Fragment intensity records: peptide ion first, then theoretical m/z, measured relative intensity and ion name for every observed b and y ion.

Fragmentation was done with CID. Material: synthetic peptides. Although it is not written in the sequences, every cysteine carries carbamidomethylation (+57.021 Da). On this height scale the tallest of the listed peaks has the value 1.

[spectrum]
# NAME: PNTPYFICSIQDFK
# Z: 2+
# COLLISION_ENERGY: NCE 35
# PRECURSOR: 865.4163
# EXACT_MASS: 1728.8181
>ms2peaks
294.181/0.11 "y2";
313.151/0.20 "b3";
409.208/0.07 "y3";
410.203/0.03 "b4";
505.752/0.03 "y8++";
537.267/0.10 "y4";
573.267/0.07 "b5";
579.287/0.05 "y9++";
650.351/0.06 "y5";
660.818/0.05 "y10++";
709.345/0.27 "y11++";
720.335/0.13 "b6";
737.383/0.29 "y6";
759.869/0.37 "y12++";
816.890/0.19 "y13++";
833.419/0.65 "b7";
897.413/0.56 "y7";
993.450/0.10 "b8";
1010.498/0.39 "y8";
1080.482/0.05 "b9";
1157.566/0.42 "y9";
1193.566/0.07 "b10";
1320.629/0.11 "y10";
1321.625/0.36 "b11";
1417.682/1.00 "y11";
1436.651/0.35 "b12";
1518.730/0.14 "y12";
1583.720/0.09 "b13";
1632.773/0.02 "y13"

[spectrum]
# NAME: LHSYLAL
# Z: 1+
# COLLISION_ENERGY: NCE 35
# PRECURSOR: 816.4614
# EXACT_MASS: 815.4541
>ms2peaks
251.150/0.05 "b2";
338.182/0.05 "b3";
479.286/0.01 "y4";
501.246/0.10 "b4";
566.318/0.04 "y5";
614.330/0.60 "b5";
685.367/1.00 "b6";
703.377/0.04 "y6"

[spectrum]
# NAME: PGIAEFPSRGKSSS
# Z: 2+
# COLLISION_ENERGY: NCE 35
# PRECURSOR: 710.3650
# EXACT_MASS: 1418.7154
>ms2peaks
268.166/0.11 "b3";
339.203/0.11 "b4";
354.685/0.02 "y7++";
408.209/0.01 "y4";
465.230/0.04 "y5";
468.245/0.17 "b5";
476.746/0.02 "y9++";
541.267/0.02 "y10++";
570.812/0.31 "b11++";
576.786/0.12 "y11++";
614.328/0.20 "b12++";
615.314/0.28 "b6";
621.331/0.06 "y6";
633.328/0.08 "y12++";
657.844/0.23 "b13++";
661.839/0.14 "y13++";
805.416/1.00 "y8";
952.485/0.68 "y9";
955.500/0.08 "b9";
1012.521/0.02 "b10";
1081.527/0.28 "y10";
1140.616/0.04 "b11";
1152.564/0.23 "y11";
1265.648/0.02 "y12";
1322.670/0.01 "y13"

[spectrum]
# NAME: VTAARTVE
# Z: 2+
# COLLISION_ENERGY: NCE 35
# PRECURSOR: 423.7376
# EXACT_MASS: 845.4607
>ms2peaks
148.060/0.13 "y1";
201.123/0.38 "b2";
247.129/0.02 "y2";
272.160/0.01 "b3";
323.680/0.06 "y6++";
343.198/0.03 "b4";
348.177/0.02 "y3";
350.211/0.15 "b7++";
374.203/0.07 "y7++";
499.299/0.04 "b5";
504.278/0.05 "y4";
575.315/0.14 "y5";
600.346/0.03 "b6";
646.352/1.00 "y6";
699.415/0.32 "b7";
747.400/0.10 "y7"

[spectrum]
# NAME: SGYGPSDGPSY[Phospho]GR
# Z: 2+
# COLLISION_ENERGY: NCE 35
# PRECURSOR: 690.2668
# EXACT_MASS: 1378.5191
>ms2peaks
232.140/0.06 "y2";
308.124/0.04 "b3";
358.642/0.01 "y6++";
365.146/0.07 "b4";
416.155/0.01 "y7++";
459.671/0.02 "y8++";
462.198/0.02 "b5";
475.170/0.07 "y3";
508.198/0.60 "y9++";
536.708/1.00 "y10++";
549.230/0.04 "b6";
562.202/0.03 "y4";
618.240/0.63 "y11++";
646.751/0.26 "y12++";
659.255/0.30 "y5";
664.257/0.35 "b7";
716.276/0.88 "y6";
721.279/0.04 "b8";
831.303/0.24 "y7";
905.364/0.02 "b10";
918.335/0.09 "y8";
1015.388/0.43 "y9";
1072.410/0.26 "y10";
1148.393/0.08 "b11";
1205.415/0.01 "b12"

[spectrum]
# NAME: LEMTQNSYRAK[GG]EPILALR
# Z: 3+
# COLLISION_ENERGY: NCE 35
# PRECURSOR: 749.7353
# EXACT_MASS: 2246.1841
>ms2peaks
243.134/0.18 "b2";
288.203/0.02 "y2";
341.734/0.07 "y6++";
359.240/0.05 "y3";
374.174/0.06 "b3";
406.255/0.01 "y7++";
472.324/0.11 "y4";
475.222/0.06 "b4";
527.324/0.07 "y8++";
562.264/0.06 "b9++";
562.843/0.09 "y9++";
585.408/0.11 "y5";
597.782/0.07 "b10++";
603.281/0.08 "b5";
640.893/0.35 "y10++";
682.461/0.84 "y6";
717.324/0.11 "b6";
718.851/0.40 "b11++";
722.425/0.40 "y11++";
765.941/0.30 "y12++";
783.372/0.43 "b12++";
804.356/0.03 "b7";
811.504/0.41 "y7";
822.963/1.00 "y13++";
831.899/0.03 "b13++";
886.992/0.80 "y14++";
888.441/0.08 "b14++";
937.516/0.81 "y15++";
944.983/0.09 "b15++";
967.419/0.04 "b8";
980.501/0.06 "b16++";
1003.036/1.00 "y16++";
1037.043/0.04 "b17++";
1053.641/0.07 "y8";
1067.557/0.15 "y17++";
1123.520/0.07 "b9";
1124.679/0.09 "y9";
1194.557/0.08 "b10";
1565.738/0.02 "b12"